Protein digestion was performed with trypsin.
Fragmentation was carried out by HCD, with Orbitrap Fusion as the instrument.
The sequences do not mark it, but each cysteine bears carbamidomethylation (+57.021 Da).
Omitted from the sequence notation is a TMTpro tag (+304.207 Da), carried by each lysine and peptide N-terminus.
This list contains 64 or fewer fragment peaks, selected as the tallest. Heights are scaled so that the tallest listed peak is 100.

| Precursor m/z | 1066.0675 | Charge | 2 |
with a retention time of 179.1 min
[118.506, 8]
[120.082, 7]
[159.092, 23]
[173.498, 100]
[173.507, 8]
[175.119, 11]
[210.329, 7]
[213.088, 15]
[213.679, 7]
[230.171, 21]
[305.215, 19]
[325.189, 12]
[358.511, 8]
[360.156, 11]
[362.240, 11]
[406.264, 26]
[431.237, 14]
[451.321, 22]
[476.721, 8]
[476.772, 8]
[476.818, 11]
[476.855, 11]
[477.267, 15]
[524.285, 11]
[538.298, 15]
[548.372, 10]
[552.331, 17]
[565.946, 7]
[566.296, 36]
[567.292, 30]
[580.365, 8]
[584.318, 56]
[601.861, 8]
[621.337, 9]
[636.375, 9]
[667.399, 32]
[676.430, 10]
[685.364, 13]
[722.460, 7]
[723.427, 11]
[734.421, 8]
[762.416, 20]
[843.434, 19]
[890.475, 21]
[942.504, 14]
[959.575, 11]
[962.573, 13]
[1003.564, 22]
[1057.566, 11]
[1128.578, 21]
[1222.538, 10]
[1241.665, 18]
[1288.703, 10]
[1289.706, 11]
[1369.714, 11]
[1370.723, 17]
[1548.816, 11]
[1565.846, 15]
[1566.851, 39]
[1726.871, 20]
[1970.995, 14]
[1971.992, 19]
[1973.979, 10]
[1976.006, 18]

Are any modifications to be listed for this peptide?
No, none to report.

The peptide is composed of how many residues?
The peptide is 17 residues long.

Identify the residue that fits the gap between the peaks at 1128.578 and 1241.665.
Measured gap 113.087 versus residue mass 113.084: a match to leucine or isoleucine (L/I).

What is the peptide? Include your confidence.
TCPVQLWVSATPPAGSR, 99%

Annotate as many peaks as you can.
159.092: imm W
175.119: y1
305.215: cleaved tag
325.189: int(PVQ)
406.264: b1
538.298: a2
566.296: b2
567.292: y6-NH3
584.318: y6
621.337: y12++
685.364: y7
734.421: a4
762.416: b4
843.434: y9
890.475: b5
942.504: y10
1003.564: b6
1057.566: p-NH3++
1128.578: y11
1241.665: y12
1288.703: b8
1289.706: b8 isotope
1548.816: y15-NH3
1565.846: y15